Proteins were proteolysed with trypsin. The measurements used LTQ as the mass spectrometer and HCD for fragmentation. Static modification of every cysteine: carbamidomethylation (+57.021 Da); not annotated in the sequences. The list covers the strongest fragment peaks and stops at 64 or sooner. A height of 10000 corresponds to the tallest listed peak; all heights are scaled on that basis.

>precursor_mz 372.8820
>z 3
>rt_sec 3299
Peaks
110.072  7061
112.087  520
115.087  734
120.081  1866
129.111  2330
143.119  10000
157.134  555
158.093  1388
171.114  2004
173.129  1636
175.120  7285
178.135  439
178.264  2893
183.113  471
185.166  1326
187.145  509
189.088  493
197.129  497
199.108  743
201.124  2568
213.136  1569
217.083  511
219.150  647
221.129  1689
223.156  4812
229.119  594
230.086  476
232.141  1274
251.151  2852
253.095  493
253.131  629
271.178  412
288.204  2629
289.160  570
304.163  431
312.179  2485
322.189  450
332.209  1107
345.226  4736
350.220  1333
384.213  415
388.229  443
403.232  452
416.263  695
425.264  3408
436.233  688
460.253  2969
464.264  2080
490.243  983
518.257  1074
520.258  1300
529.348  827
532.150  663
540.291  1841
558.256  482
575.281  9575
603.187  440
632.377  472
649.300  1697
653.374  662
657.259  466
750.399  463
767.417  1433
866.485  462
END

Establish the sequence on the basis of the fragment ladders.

The precursor is at m/z 372.8820, its charge is 3+, and its neutral mass is 1115.624 Da.

Starting from water plus a proton (19.018), the y series reads from the C-terminus:
y1 175.120: +156.102 = R
y2 288.204: +113.084 = L/I
y3 425.264: +137.060 = H
y4 540.291: +115.027 = D
y5 653.374: +113.083 = L/I
y6 767.417: +114.043 = N
y7 866.485: +99.068 = V
From: last y ion; to: whole peptide (MH+); difference: 250.15 = possibly H + L/I

For the b series, read from the N-terminus and start from a proton (1.007):
b2 251.151: +250.144 = possibly H + L/I
b3 350.220: +99.069 = V
b4 464.264: +114.044 = N

Putting the steps together: [250.144 Da]VNLDHLR. This is not a full sequence. L is written for L/I.

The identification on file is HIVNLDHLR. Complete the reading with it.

HI weighs 250.143, for the gap of 250.144.
Total: 1115.620 Da calculated, 1115.624 Da from the precursor.

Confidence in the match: high, 99%
Explained peaks:
- 110.07: imm H
- 112.09: imm R-NH3
- 158.09: y1-NH3
- 175.12: y1
- 213.14: y3²⁺
- 223.16: a2
- 251.15: b2
- 271.18: y2-NH3
- 288.20: y2
- 332.21: b3-H2O
- 350.22: b3
- 384.21: y6²⁺
- 425.26: y3
- 464.26: b4
- 540.29: y4
- 653.37: y5
- 750.40: y6-NH3
- 767.42: y6
- 866.49: y7